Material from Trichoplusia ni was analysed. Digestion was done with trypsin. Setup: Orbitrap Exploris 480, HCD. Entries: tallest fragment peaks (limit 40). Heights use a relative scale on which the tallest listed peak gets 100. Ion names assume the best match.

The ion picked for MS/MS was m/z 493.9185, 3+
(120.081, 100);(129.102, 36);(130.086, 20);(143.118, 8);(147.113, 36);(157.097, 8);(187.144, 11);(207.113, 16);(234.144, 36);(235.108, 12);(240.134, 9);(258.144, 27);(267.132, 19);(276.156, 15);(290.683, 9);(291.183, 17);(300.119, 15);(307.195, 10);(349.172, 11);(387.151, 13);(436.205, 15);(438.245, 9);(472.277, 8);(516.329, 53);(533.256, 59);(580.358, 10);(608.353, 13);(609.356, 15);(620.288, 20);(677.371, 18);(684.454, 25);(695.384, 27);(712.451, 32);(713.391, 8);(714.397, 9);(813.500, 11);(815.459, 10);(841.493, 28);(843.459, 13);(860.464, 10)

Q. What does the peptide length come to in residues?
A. 14 residues long.

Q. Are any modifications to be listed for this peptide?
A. Nope.

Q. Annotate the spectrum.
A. 120.081 -> imm F; 129.102 -> y1-H2O; 130.086 -> y1-NH3; 147.113 -> y1; 207.113 -> int SF-CO; 234.144 -> y2; 235.108 -> int SF; 240.134 -> int GIS-H2O; 258.144 -> int GIS; 267.132 -> y5++; 300.119 -> int PSD; 349.172 -> y3; 387.151 -> int SPSD; 436.205 -> y4; 438.245 -> b4-H2O; 533.256 -> y5; 608.353 -> b6-H2O; 620.288 -> y6; 695.384 -> b7-H2O; 713.391 -> b7; 860.464 -> b8

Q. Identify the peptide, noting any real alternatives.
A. EAVRGISFSPSDSK
Assignment confidence: secure
Other contenders: none found